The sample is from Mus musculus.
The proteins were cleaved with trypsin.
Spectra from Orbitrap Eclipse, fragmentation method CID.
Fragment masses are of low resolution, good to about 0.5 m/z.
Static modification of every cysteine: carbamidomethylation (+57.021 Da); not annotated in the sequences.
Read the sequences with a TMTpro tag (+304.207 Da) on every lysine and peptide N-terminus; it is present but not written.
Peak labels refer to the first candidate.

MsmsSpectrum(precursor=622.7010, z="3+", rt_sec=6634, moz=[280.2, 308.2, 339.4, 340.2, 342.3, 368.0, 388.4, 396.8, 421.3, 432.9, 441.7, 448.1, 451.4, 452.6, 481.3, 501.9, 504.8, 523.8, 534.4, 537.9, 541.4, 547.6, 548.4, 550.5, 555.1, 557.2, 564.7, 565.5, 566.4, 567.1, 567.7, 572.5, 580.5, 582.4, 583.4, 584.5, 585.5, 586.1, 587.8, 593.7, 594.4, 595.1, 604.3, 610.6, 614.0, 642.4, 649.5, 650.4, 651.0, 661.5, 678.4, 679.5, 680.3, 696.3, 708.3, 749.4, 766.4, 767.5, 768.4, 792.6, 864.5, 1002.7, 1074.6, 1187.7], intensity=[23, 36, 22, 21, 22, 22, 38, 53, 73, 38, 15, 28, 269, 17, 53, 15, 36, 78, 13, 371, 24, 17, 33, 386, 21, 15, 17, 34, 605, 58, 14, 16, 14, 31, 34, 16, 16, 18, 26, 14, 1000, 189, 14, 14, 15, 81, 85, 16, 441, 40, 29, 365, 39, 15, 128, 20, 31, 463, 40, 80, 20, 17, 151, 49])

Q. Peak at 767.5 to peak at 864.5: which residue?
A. The separation is 97.0, consistent with proline (P) at residue mass 97.1.

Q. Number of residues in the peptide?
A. The peptide is 11 residues long.

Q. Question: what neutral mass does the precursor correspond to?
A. 1865.081 Da, found by subtracting 1.00728 from the m/z and multiplying the difference by 3.

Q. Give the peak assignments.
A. 451.4 -> y1 +K, 566.4 -> y2 +D, 679.5 -> y3 +L, 792.6 -> y4 +L, 396.8 -> y4(2+), 1002.7 -> y6 +PI, 550.5 -> y7(2+) +P, 767.5 -> b4, 864.5 -> b5 +P, 432.9 -> b5(2+), 481.3 -> b6(2+) +P, 1074.6 -> b7 +I, 537.9 -> b7(2+), 1187.7 -> b8 +L, 594.4 -> b8(2+), 548.4 -> y2-18, 661.5 -> y3-18, 541.4 -> y7-18(2+), 678.4 -> b3-18, 749.4 -> b4-18, 708.3 -> y10(2+) or b10(2+), 452.6 -> y1 iso1, 680.3 -> y3 iso1, 768.4 -> b4 iso1

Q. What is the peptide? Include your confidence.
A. FDEAPPILLDK, probability 99%

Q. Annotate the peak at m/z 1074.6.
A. The identity of the m/z 1074.6 peak is b7: the first 7 residues (FDEAPPI), charge 1+.

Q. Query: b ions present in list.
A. b4, b5, b6, b7 and b8.